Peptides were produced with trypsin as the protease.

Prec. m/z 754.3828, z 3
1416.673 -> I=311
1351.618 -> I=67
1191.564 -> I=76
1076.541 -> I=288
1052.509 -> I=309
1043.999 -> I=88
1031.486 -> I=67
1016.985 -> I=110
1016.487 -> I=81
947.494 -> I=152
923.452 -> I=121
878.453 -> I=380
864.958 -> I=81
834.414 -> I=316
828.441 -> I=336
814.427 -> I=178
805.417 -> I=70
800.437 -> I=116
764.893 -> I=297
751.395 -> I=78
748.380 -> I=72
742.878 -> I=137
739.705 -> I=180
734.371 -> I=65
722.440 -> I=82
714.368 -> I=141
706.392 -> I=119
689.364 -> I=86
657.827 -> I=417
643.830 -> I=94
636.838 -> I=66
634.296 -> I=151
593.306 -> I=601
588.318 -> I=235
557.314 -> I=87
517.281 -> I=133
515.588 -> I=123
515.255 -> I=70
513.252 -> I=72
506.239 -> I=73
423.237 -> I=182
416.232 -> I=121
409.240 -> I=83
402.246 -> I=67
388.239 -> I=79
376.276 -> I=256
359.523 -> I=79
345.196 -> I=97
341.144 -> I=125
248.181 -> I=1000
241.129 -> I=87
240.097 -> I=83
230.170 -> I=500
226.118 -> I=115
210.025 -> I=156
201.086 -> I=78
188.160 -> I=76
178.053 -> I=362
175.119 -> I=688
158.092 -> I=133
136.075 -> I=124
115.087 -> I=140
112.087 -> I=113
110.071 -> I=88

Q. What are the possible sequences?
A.
1. (tmt)-GETATRPQDEITVQMAER (prob. 99%)

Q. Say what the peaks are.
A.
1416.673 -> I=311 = y(12)+
1351.618 -> I=67 = ?
1191.564 -> I=76 = y(10)+
1076.541 -> I=288 = y(9)+
1052.509 -> I=309 = ?
1043.999 -> I=88 = ?
1031.486 -> I=67 = ?
1016.985 -> I=110 = ?
1016.487 -> I=81 = ?
947.494 -> I=152 = y(8)+
923.452 -> I=121 = y(16)++
878.453 -> I=380 = b(14)++
864.958 -> I=81 = ?
834.414 -> I=316 = y(7)+
828.441 -> I=336 = b(6)-NH3+
814.427 -> I=178 = b(13)++
805.417 -> I=70 = b(13)-H2O++
800.437 -> I=116 = ?
764.893 -> I=297 = b(12)++
751.395 -> I=78 = ?
748.380 -> I=72 = p-H2O+++
742.878 -> I=137 = ?
739.705 -> I=180 = ?
734.371 -> I=65 = ?
722.440 -> I=82 = ?
714.368 -> I=141 = b(11)++
706.392 -> I=119 = ?
689.364 -> I=86 = b(5)+
657.827 -> I=417 = b(10)++
643.830 -> I=94 = ?
636.838 -> I=66 = ?
634.296 -> I=151 = y(5)+
593.306 -> I=601 = b(9)++
588.318 -> I=235 = b(4)+
557.314 -> I=87 = ?
517.281 -> I=133 = b(3)+
515.588 -> I=123 = ?
515.255 -> I=70 = ?
513.252 -> I=72 = ?
506.239 -> I=73 = y(4)+
423.237 -> I=182 = b(6)++
416.232 -> I=121 = b(2)+
409.240 -> I=83 = ?
402.246 -> I=67 = ?
388.239 -> I=79 = a(2)+
376.276 -> I=256 = ?
359.523 -> I=79 = ?
345.196 -> I=97 = ?
341.144 -> I=125 = internal PQD
248.181 -> I=1000 = ?
241.129 -> I=87 = ?
240.097 -> I=83 = ?
230.170 -> I=500 = whole tag
226.118 -> I=115 = internal PQ
210.025 -> I=156 = ?
201.086 -> I=78 = internal AE
188.160 -> I=76 = ?
178.053 -> I=362 = ?
175.119 -> I=688 = y(1)+
158.092 -> I=133 = y(1)-NH3+
136.075 -> I=124 = ?
115.087 -> I=140 = ?
112.087 -> I=113 = R-NH3 immonium
110.071 -> I=88 = ?

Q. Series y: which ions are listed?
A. y1, y4, y5, y7, y8, y9, y10, y12 and y16.

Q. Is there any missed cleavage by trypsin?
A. No.

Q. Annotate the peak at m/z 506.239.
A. Peak at m/z 506.239, assigned y(4)+: the last 4 residues (MAER), charge 1+.

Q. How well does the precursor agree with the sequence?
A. Theory gives m/z 754.3846; the error is then -2.4 ppm.